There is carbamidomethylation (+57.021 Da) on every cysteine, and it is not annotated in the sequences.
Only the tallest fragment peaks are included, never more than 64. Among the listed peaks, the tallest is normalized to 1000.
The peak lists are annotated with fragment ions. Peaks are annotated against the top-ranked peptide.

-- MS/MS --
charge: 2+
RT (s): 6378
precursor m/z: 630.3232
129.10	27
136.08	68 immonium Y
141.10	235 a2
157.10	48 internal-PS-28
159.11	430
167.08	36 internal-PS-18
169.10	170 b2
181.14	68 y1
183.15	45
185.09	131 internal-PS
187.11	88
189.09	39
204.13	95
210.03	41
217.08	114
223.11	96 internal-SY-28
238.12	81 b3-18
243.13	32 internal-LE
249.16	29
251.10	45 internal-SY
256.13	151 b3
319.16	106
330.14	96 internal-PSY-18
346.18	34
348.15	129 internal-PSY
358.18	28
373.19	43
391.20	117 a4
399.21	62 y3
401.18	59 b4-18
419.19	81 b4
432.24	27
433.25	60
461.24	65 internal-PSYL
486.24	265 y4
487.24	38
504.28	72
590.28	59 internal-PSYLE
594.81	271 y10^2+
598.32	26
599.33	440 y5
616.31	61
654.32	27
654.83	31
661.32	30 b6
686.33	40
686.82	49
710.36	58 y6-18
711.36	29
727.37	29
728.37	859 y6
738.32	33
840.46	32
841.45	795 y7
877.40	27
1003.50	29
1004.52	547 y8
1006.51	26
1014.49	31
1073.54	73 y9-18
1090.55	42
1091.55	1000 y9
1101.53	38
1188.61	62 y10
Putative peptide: APSYLEISSMR[Label:13C(6)]
Confidence: confident
Competing matches: none
Mods: a heavy SILAC label on R11
Monoisotopic mass: 1258.6323 Da
Error: -0.4 ppm
Share of listed intensity explained: 77%
Bond coverage: 9 of 10
Protein match: General transcription factor II-I (GTF2I, P78347)
Location: 917-927
Measured neutral mass: 1258.632 Da
Order not fixed by the main ion series: S9-M10

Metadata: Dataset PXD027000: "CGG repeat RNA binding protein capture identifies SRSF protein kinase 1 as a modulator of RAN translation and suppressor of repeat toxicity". Derived from Homo sapiens. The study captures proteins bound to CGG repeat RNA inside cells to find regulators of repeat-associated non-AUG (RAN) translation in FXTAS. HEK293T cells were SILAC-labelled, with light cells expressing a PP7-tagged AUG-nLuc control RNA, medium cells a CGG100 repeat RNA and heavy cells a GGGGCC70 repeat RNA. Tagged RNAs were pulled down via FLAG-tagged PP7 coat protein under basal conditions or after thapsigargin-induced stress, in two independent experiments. Sample conditions: strain: HEK293T; material: cells; extract: FLAG pull-down of PP7-tagged RNA. The protease here was trypsin. Mass spectrometer: Orbitrap Fusion. Fragmentation method: HCD.